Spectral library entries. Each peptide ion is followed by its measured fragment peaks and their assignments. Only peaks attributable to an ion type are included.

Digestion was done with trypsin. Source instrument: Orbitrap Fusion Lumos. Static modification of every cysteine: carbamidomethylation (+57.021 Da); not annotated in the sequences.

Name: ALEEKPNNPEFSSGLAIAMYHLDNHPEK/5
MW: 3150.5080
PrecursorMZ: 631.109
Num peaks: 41
102.055 4 Imm-E
110.071 10 Imm-H
120.081 34 Imm-F
129.102 14 y1-H2O
136.075 5 Imm-Y
147.113 8 y1
157.133 71 a2
185.129 33 b2
199.107 10 int. PE-CO
212.103 6 int. PN
227.102 25 int. PE
243.134 5 int. LE
256.166 6 int. AIA
258.142 16 y2-H2O
276.158 4 y2
301.129 6 int. YH
326.146 6 int. PNN
373.208 44 y3
374.169 5 int. PEF
443.209 6 b4
576.776 9 y9²⁺
624.309 27 y5
642.300 9 y10²⁺
721.325 7 y6-H2O
739.338 37 y6
852.419 24 y7
854.936 5 y15²⁺
879.425 5 b8-NH3
896.441 22 b8
989.474 39 y8
1122.543 29 b10
1152.543 17 y9
1283.581 12 y10
1284.582 12 y10 13C
1336.611 11 y11-H2O
1354.617 100 y11
1467.708 41 y12
1482.687 9 b14-H2O
1538.744 54 y13
1795.880 13 y16
2029.968 7 y18
Assignment confidence: 99%

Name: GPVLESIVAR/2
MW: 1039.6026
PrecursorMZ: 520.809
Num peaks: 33
127.086 31 a2
155.081 51 b2
158.092 1 y1-NH3
169.133 8 int. PV-CO
175.119 7 y1
185.164 2 int. VL-CO
197.128 3 int. PV
201.123 1 int. SI
213.160 1 int. VL
215.138 2 int. LE-CO
226.155 12 a3
229.130 2 y2-NH3
236.139 2 b3-H2O
243.133 2 int. LE
246.156 4 y2
254.150 31 b3
312.155 1 int. LES-H2O
328.198 2 y3-NH3
330.164 3 int. LES
339.239 8 a4
345.224 6 y3
367.233 3 b4
458.307 7 y4
468.283 2 a5
496.278 1 b5
545.340 43 y5
656.369 6 y6-H2O
674.382 77 y6
769.458 2 y7-H2O
770.445 1 y7-NH3
787.466 100 y7
886.534 34 y8
983.588 3 y9
Assignment confidence: 99%

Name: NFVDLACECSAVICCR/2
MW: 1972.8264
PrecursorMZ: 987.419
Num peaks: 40
120.081 16 Imm-F
133.042 4 Imm-C(cam)
175.119 12 y1
201.123 5 int. DL-CO
219.148 3 int. FV-CO
229.118 5 int. DL
234.123 83 a2
245.090 3 b2-NH3
247.144 3 int. FV
262.118 59 b2
290.080 5 int. CE
300.153 5 int. DLA
318.123 5 y2-NH3
319.106 4 int. CSA
328.186 6 int. VDL
335.148 10 y2
344.158 8 b3-NH3
361.186 28 b3
362.171 11 int. FVD
450.112 5 int. CEC
459.190 9 b4-NH3
476.213 24 b4
478.154 12 y3-NH3
495.179 46 y3
591.236 4 y4-NH3
608.264 43 y4
660.333 4 b6
778.375 16 y6
865.400 29 y7
1025.430 51 y8
1136.464 4 y9-H2O
1154.469 32 y9
1296.497 4 y10-H2O
1297.471 4 y10-NH3
1314.503 100 y10
1368.521 3 y11-NH3
1385.538 85 y11
1498.625 26 y12
1613.651 42 y13
1712.714 11 y14
Assignment confidence: 99%

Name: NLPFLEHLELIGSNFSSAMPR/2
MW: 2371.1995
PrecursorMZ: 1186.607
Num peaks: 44
110.071 9 Imm-H
200.139 23 a2
217.133 18 int. PF-CO
223.155 6 int. HL-CO
228.134 10 b2
245.128 30 int. PF
251.151 8 int. HL
255.145 9 y2-NH3
267.108 6 int. EH
272.171 17 y2
325.187 18 b3
358.212 24 int. LPF
362.181 7 int. LEH-H2O
380.192 15 int. LEH
403.210 4 y3
472.254 9 b4
487.254 31 int. PFLE
493.279 9 int. LEHL
561.280 5 y5
585.336 5 b5
624.313 25 int. PFLEH
648.312 8 y6
714.376 6 b6
737.395 19 int. PFLEHL
795.380 7 y7
823.441 8 a7
834.418 4 b7-NH3
851.438 16 b7
909.425 10 y8
936.525 5 a8
964.521 11 b8
996.456 15 y9
1053.476 100 y10
1093.575 19 b9
1166.559 55 y11
1206.650 11 b10
1279.644 51 y12
1390.675 9 y13-H2O
1408.687 77 y13
1521.770 65 y14
1658.828 60 y15
2127.049 12 y19-H2O
2145.077 44 y19
2372.209 23 parent
Assignment confidence: 99%